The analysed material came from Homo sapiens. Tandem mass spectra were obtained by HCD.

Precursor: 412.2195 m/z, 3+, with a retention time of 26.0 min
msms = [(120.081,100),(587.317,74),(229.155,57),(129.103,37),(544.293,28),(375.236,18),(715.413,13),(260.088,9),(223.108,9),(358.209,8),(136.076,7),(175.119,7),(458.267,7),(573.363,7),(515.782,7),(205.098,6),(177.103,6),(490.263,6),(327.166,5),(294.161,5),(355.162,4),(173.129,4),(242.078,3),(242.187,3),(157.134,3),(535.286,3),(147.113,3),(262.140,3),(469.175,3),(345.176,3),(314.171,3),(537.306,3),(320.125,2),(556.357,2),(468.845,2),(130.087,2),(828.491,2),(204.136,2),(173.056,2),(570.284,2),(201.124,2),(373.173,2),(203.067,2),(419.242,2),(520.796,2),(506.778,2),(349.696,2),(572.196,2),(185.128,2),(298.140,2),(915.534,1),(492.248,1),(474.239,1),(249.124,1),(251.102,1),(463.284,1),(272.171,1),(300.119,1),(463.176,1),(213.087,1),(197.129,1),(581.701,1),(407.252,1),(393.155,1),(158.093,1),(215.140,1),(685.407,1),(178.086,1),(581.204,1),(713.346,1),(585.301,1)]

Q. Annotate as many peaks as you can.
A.
| m/z | ion |
|---|---|
| 175.119 | y(1) |
| 375.236 | y(3) |
| 490.263 | y(4) |
| 587.317 | y(5) |
| 294.161 | y(5)^2 |
| 715.413 | y(6) |
| 358.209 | y(6)^2 |
| 828.491 | y(7) |
| 915.534 | y(8) |
| 458.267 | y(8)^2 |
| 515.782 | y(9)^2 |
| 544.293 | y(10)^2 |
| 205.098 | b(2) |
| 320.125 | b(3) |
| 158.093 | y(1)-17 |
| 570.284 | y(5)-17 |
| 349.696 | y(6)-17^2 |
| 506.778 | y(9)-18^2 |
| 535.286 | y(10)-18^2 |
| 177.103 | a(2) |
| 173.056 | internal GN[Deamidated] |
| 173.129 | internal SL-28 |
| 201.124 | internal SL |
| 203.067 | internal N[Deamidated]S |
| 213.087 | internal PD |
| 242.078 | internal GN[Deamidated]S-18 |
| 242.187 | internal LK |
| 260.088 | internal GN[Deamidated]S |
| 300.119 | internal PDS |
| 373.173 | internal GN[Deamidated]SL |
| 120.081 | immonium F |

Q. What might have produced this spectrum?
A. {"FGN[Deamidated]SLKPDSLR": "near certain, 99%"}

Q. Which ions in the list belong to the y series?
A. y1, y3, y4, y5, y6, y7, y8, y9 and y10.

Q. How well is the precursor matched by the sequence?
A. A theoretical m/z of 412.2191 puts the error at +1.1 ppm.